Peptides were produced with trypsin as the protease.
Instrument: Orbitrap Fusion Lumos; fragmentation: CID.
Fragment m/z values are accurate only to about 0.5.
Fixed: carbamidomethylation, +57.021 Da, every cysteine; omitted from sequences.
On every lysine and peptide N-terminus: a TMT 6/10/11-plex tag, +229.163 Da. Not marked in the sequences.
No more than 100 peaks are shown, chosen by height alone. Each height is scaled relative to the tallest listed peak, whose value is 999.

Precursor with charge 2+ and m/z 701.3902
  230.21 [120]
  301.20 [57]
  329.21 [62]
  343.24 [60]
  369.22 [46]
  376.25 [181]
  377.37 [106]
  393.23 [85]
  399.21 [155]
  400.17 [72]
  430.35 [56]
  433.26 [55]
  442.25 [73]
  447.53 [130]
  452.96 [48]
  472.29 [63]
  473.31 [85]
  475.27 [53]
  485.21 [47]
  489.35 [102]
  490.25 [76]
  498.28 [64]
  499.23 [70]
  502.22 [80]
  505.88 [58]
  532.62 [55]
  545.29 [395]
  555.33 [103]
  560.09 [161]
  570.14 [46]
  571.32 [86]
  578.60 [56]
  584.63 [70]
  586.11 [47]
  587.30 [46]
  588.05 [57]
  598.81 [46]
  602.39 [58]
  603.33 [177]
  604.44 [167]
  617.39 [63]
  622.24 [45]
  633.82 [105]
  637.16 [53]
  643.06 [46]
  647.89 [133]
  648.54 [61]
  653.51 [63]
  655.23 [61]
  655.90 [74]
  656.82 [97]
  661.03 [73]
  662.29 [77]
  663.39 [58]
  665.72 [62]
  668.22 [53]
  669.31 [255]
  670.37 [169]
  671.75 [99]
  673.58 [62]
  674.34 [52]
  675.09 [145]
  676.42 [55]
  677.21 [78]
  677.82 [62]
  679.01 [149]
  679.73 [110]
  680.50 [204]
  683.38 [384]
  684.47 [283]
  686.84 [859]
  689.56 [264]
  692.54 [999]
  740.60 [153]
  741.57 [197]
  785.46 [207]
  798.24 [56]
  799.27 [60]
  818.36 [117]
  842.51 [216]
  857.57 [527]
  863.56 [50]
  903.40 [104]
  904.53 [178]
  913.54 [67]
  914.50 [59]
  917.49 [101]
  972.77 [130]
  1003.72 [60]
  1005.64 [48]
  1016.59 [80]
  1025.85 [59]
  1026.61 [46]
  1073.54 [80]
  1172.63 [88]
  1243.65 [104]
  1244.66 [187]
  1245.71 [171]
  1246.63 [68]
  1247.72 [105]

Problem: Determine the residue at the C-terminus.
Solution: R, that is, arginine.

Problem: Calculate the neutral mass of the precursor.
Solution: 1400.766 Da = 2 × (m/z − 1.00728).

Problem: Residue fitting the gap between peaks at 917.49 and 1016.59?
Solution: A difference of 99.10 is observed; it matches valine (V), residue mass 99.07.

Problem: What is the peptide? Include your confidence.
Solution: SLDCLVVGGPR
Probability: 95%

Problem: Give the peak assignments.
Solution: {"329.21": "y3", "369.22": "y4-NH3", "430.35": "b2", "485.21": "y5", "545.29": "b3", "680.50": "y7-NH3", "692.54": "prec-H2O++", "818.36": "b5", "857.57": "y8", "917.49": "b6", "1016.59": "b7", "1073.54": "b8"}

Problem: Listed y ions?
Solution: y3, y5 and y8.

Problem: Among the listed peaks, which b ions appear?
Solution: b2, b3, b5, b6, b7 and b8.

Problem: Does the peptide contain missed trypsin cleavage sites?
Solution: Missed cleavages: none.

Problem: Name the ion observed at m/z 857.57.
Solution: m/z 857.57 represents y8, namely the last 8 residues (CLVVGGPR), charge 1+.